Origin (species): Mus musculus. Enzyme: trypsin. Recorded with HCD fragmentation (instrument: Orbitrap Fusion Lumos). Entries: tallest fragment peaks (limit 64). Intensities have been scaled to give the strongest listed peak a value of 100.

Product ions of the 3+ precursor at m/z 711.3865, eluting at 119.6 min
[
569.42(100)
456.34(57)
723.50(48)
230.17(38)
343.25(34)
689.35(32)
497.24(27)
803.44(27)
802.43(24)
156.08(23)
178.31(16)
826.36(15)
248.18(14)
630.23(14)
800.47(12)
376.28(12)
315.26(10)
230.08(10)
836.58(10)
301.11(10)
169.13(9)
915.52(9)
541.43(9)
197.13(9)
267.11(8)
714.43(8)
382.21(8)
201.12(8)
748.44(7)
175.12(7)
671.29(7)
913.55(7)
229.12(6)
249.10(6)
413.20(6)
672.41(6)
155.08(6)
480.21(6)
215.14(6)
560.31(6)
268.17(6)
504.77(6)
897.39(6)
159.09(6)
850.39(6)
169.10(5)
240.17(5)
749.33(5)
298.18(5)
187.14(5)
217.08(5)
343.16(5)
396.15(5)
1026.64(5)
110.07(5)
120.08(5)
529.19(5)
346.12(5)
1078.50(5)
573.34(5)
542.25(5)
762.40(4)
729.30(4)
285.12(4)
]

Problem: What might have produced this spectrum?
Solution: (+229.16)-ILIPGINDAVAPVTDEEH
Probability: 99%

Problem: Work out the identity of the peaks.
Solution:
110.07 → immonium H
155.08 → int. PG
156.08 → y1
169.10 → int. AP
169.13 → int. PV-CO
197.13 → int. PV
201.12 → int. VT
217.08 → int. TD
230.08 → int. ND
230.17 → whole tag
267.11 → y2-H2O
268.17 → int. IPG
285.12 → y2
298.18 → int. PVT
301.11 → int. NDA
315.26 → a1
343.16 → int. IND
343.25 → b1
346.12 → int. TDE
382.21 → int. PGIN
396.15 → y3-H2O
413.20 → int. PVTD
456.34 → b2
497.24 → int. PGIND
529.19 → y4
541.43 → a3
542.25 → int. PVTDE
569.42 → b3
630.23 → y5
671.29 → int. PVTDEE
723.50 → b5
729.30 → y6
826.36 → y7
836.58 → b6
897.39 → y8

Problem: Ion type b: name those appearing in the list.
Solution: b1, b2, b3, b5 and b6.

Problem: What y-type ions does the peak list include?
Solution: y1, y2, y4, y5, y6, y7 and y8.